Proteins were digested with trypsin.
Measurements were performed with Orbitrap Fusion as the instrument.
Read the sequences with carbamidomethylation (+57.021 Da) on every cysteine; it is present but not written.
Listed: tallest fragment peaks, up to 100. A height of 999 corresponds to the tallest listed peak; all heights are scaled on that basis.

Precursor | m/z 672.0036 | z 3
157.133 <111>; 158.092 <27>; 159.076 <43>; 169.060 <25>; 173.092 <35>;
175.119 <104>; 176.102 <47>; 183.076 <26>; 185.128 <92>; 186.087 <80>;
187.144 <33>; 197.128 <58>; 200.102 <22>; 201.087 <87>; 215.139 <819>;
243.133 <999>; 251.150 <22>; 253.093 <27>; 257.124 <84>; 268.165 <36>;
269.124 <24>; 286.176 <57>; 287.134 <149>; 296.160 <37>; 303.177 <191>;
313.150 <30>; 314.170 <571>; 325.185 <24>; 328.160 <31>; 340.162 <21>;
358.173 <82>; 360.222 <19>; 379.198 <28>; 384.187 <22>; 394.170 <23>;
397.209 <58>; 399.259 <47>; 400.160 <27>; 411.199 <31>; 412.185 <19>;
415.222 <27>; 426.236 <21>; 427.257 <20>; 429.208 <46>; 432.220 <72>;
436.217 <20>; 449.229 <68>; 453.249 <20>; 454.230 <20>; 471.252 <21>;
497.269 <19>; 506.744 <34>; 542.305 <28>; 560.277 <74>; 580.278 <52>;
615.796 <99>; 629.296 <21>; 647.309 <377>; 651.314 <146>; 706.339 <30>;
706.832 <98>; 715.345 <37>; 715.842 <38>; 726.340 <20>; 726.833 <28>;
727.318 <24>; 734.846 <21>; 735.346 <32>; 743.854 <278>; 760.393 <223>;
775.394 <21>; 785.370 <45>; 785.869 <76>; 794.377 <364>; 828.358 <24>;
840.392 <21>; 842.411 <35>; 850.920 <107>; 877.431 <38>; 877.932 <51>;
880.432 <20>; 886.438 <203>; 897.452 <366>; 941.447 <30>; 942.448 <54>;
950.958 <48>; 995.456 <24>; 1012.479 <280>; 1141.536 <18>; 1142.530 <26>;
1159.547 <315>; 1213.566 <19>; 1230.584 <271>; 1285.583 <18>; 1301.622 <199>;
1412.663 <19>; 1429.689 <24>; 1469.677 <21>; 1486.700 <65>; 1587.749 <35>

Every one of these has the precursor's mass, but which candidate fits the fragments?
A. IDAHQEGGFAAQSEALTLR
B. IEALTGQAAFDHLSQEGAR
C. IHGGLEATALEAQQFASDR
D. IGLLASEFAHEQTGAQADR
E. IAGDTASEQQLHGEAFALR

It is B, IEALTGQAAFDHLSQEGAR. A count of matched b and y ions gives 2 for A, 28 for B, 3 for C, 3 for D and 3 for E.

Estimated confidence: 0.99
What each peak is: y1 +R = 175.119; y3 +GA = 303.177; y4 +E = 432.220; y5 +Q = 560.277; y6 +S = 647.309; y7 +L = 760.393; y8 +H = 897.452; y8^2+ = 449.229; y9 +D = 1012.479; y9^2+ = 506.744; y10 +F = 1159.547; y10^2+ = 580.278; y11 +A = 1230.584; y11^2+ = 615.796; y12 +A = 1301.622; y12^2+ = 651.314; y13 +Q = 1429.689; y13^2+ = 715.345; y14 +G = 1486.700; y14^2+ = 743.854; y15 +T = 1587.749; y15^2+ = 794.377; y16^2+ +L = 850.920; y17^2+ +A = 886.438; y18^2+ +E = 950.958; b2 +IE = 243.133; b3 +A = 314.170; b4 +L = 427.257; y1-NH3 = 158.092; y6-H2O = 629.296; y8-NH3 = 880.432; y9-NH3 = 995.456; y10-H2O = 1141.536; y10-NH3 = 1142.530; y11-NH3 = 1213.566; y13-NH3 = 1412.663; y13-H2O^2+ = 706.339; y13-NH3^2+ = 706.832; y14-NH3 = 1469.677; y14-H2O^2+ = 734.846; y14-NH3^2+ = 735.346; y15-H2O^2+ = 785.370; y15-NH3^2+ = 785.869; y16-NH3^2+ = 842.411; y17-H2O^2+ = 877.431; y17-NH3^2+ = 877.932; y18-NH3^2+ = 942.448; b3-H2O = 296.160; a2 = 215.139; a3 = 286.176; a4 = 399.259; AL-CO internal = 157.133; TG internal = 159.076; EA-CO internal = 173.092; EA-H2O internal = 183.076; AL internal = 185.128; GQ internal = 186.087; QA internal = 200.102; EA internal = 201.087; HL internal = 251.150; DH internal = 253.093; GQA internal = 257.124; TGQ-H2O internal = 269.124; TGQ internal = 287.134; GQAA internal = 328.160; TGQA internal = 358.173; FDH internal = 400.160; y13^2+ M+1 = 715.842